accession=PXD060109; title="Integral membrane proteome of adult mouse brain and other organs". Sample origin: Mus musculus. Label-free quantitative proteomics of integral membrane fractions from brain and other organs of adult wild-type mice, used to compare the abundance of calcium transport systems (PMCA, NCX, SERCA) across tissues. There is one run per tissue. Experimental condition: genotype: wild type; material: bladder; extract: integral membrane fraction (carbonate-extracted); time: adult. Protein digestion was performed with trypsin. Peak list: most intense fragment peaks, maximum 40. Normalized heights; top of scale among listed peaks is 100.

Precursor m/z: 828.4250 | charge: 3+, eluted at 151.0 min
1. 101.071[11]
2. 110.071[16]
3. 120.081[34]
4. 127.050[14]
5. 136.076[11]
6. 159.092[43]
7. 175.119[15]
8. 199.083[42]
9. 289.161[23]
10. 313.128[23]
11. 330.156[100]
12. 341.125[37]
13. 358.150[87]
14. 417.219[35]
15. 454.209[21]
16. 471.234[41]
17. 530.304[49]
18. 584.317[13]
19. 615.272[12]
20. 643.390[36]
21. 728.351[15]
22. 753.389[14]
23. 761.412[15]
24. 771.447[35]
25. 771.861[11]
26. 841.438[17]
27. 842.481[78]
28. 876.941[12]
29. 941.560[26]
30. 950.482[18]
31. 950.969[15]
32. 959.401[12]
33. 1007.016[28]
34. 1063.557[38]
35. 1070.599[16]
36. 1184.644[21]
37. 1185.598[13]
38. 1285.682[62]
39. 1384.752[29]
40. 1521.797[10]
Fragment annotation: y1 at 175.119, y3 at 289.161, y4 at 417.219, y5 at 530.304, y6 at 643.390, y7 at 771.447, y8 at 842.481, y9 at 941.560, y10 at 1070.599, y11 at 1184.644, y12 at 1285.682, y13 at 1384.752, y14 at 1521.797, y14++ at 761.412, y16++ at 876.941, y17++ at 950.482, y18++ at 1007.016, y19++ at 1063.557, b2 at 358.150, b3 at 471.234, b4 at 584.317, b12++ at 771.861, b2-NH3 at 341.125, b3-NH3 at 454.209, a2 at 330.156, imm Q at 101.071, imm H at 110.071, imm F at 120.081, imm W at 159.092
Candidates:
#1 [Carbamidomethyl]-NWLLFAC[Carbamidomethyl]HVTNEVAQLIQGGR - weak, 40%
Observed mass: 2482.253 Da